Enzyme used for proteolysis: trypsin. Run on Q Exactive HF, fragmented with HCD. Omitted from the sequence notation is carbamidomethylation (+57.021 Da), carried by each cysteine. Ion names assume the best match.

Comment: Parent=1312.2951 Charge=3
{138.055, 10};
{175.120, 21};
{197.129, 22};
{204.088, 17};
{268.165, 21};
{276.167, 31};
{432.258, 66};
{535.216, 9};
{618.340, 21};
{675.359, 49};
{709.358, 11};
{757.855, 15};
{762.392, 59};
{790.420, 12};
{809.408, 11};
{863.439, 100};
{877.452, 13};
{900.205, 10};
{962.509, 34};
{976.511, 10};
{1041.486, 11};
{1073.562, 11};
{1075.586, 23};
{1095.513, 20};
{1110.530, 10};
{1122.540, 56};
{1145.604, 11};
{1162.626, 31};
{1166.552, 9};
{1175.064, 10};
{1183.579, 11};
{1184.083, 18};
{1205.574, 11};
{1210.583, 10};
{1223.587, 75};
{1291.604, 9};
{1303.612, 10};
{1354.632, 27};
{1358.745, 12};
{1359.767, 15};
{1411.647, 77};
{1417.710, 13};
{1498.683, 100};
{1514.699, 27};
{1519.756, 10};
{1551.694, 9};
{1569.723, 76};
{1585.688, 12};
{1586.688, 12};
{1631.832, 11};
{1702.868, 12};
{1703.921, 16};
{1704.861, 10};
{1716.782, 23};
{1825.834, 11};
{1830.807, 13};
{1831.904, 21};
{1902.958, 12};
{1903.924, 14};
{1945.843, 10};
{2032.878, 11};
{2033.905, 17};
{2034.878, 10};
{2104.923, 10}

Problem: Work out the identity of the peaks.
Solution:
m/z 175.120: y1 +R
m/z 276.167: y2 +T
m/z 432.258: y4 +GV
m/z 618.340: y5 +W
m/z 675.359: y6 +G
m/z 762.392: y7 +S
m/z 863.439: y8 +T
m/z 962.509: y9 +V
m/z 1122.540: y10 +C
m/z 1223.587: y11 +T
m/z 1354.632: y12 +M
m/z 1411.647: y13 +G
m/z 1498.683: y14 +S
m/z 1569.723: y15 +A
m/z 1716.782: y16 +F
m/z 1830.807: y17 +N
m/z 1945.843: y18 +D
m/z 2032.878: y19 +S
m/z 976.511: b10
m/z 1075.586: b11 +V
m/z 1162.626: b12 +S
m/z 1358.745: b14 +PV
m/z 1902.958: b19
m/z 1183.579: b23++
m/z 1205.574: y11-H2O
m/z 1551.694: y15-H2O
m/z 197.129: b2-H2O
m/z 268.165: b3-H2O
m/z 1145.604: b12-NH3
m/z 1175.064: b23-NH3++
m/z 1210.583: b24-NH3++
m/z 1184.083: b23++ M+1

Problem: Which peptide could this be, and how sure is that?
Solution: LTAPASLNAHVSPVCLAEASDNFASGMTCVTSGWGVTR (confidence 99%)

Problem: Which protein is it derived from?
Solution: chymotrypsin (ctrb.3, Q561U4), residues 128 to 165.

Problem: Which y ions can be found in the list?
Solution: y1, y2, y4, y5, y6, y7, y8, y9, y10, y11, y12, y13, y14, y15, y16, y17, y18 and y19.